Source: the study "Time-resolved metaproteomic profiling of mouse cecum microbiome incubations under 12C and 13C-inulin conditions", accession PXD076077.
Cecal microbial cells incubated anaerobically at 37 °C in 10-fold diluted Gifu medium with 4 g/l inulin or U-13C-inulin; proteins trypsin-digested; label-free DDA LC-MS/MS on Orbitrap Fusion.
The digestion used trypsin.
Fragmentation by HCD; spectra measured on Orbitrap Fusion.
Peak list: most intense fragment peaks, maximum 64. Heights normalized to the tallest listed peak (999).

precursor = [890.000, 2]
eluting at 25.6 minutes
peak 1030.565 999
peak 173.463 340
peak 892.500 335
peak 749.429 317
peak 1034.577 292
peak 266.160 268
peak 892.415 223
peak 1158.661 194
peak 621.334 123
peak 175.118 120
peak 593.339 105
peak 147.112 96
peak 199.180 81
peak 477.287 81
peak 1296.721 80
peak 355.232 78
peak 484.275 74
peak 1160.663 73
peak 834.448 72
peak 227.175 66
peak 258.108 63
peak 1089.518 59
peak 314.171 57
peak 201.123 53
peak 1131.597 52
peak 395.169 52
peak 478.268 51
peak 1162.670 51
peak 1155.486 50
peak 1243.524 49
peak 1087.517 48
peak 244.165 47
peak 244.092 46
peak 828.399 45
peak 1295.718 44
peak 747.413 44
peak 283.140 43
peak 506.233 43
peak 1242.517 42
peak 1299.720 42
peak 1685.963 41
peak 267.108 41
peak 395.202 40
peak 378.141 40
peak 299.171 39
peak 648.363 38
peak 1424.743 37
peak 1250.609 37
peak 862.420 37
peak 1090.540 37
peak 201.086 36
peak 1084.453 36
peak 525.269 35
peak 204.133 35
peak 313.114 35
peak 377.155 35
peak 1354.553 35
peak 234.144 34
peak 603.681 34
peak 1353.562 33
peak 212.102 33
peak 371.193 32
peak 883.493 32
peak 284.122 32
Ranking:
#1 LIQEHKPVSPLFNTR - very high
Molecular formula: C81H131N23O22
Calculated monoisotopic mass: 1777.9839 Da
Explained intensity: 43%
Precursor neutral mass: 1777.985 Da
Residues the ladder does not order: P7-V8, P10-T14
Peak annotations: 1030.565 y9, 749.429 b6, 1158.661 y10, 621.334 b5, 175.118 y1, 593.339 a5, 199.180 a2, 355.232 b3, 484.275 b4, 834.448 y7, 227.175 b2, 395.169 QEH internal, 1295.718 y11, 747.413 y6, 395.202 EHK internal, 648.363 y11++, 377.155 QEH-H2O internal, 371.193 IQE internal